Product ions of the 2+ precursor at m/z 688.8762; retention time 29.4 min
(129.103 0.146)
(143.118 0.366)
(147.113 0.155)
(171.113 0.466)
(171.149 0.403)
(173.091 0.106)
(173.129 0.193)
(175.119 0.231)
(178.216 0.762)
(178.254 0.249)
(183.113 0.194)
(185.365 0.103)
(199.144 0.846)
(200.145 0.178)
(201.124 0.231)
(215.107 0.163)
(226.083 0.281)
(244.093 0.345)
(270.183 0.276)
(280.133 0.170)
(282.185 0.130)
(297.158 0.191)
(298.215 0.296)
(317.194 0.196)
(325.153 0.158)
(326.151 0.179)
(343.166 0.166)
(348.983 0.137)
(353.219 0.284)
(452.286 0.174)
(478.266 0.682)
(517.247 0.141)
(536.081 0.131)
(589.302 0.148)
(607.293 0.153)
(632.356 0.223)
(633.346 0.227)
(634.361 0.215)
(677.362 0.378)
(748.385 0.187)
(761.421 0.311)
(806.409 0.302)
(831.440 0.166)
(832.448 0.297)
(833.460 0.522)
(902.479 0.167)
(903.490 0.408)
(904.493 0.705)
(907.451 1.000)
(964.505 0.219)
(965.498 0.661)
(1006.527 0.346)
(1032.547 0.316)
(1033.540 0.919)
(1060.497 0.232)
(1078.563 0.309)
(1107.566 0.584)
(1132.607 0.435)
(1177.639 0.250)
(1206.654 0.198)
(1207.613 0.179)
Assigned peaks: 147.113 [y1], 478.266 [y4], 806.409 [y7], 907.451 [y8], 1006.527 [y9], 1107.566 [y10], 171.113 [b2], 270.183 [b3], 129.103 [y1-H2O], 589.302 [y5-H2O], 353.219 [b4-H2O], 452.286 [b5-H2O], 143.118 [a2]
Possible sequences:
1. AVVTVTAQEPFSK (almost certain)
Modifications: none
Formula: C62H101N15O20
Share of listed intensity explained: 26%
Protein match: Uncharacterized protein (I4F81_001454, A0ACC3BLN8)
Precursor neutral mass: 1375.738 Da

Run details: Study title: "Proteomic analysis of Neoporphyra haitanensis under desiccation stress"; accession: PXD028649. Derived from Pyropia haitanensis. Recorded for this sample: material: thalli; treatment: desiccation to 5% relative water content. Cleaved with trypsin. The measurements used Orbitrap Fusion Lumos as the mass spectrometer and HCD for fragmentation.